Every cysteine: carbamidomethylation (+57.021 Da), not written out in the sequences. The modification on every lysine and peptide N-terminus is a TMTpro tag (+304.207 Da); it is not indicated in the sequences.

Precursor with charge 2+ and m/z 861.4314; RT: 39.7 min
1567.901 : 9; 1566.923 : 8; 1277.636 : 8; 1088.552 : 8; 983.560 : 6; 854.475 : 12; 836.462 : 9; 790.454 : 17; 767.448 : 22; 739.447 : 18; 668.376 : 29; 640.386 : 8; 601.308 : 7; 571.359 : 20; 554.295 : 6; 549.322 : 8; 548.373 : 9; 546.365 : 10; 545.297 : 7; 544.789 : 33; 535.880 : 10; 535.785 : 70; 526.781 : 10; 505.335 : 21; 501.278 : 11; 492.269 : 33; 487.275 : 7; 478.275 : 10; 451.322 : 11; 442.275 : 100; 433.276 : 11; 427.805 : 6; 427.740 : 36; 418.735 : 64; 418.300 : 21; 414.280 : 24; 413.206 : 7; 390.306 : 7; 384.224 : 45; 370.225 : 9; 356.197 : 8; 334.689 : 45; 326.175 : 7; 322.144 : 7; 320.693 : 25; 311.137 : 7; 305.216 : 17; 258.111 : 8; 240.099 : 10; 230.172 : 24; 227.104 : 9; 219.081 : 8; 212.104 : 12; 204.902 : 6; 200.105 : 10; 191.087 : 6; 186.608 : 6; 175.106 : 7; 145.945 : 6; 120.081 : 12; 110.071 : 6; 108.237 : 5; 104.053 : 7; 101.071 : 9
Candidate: HPEVSFSMEQAGV (confidence 99%)
Chemical formula: C69[13C]7H117N17[15N]2O24S
Bonds covered: 7 of 12
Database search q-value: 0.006
Source protein: Serine/threonine-protein kinase SIK3 (Sik3, Q6P4S6)
Residues: 1357-1369
Neutral mass: 1720.848 Da
Order not shown by the fragments: P2-E3, M8-A11, G12-V13
Annotation: 101.071 (imm(Q)), 104.053 (imm(M)), 110.071 (imm(H)), 120.081 (imm(F)), 175.106 (y2), 305.216 (intact tag), 322.144 (internal SFS), 326.175 (internal PEV), 356.197 (y4-H2O), 413.206 (internal PEVS), 414.280 (a1), 442.275 (b1), 492.269 (b6-H2O++), 501.278 (b6++), 535.785 (b7-H2O++), 544.789 (b7++), 601.308 (b8-H2O++), 640.386 (a3), 668.376 (b3), 739.447 (a4), 767.448 (b4), 836.462 (b5-H2O), 854.475 (b5), 1088.552 (b7)

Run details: Sample: Mus musculus. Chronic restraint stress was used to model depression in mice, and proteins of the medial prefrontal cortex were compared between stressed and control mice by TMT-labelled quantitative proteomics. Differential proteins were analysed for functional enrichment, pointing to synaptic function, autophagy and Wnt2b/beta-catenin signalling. Recorded for this sample: material: medial prefrontal cortex. Proteolysis was carried out with trypsin. What were the spectra measured on? Orbitrap Fusion Lumos.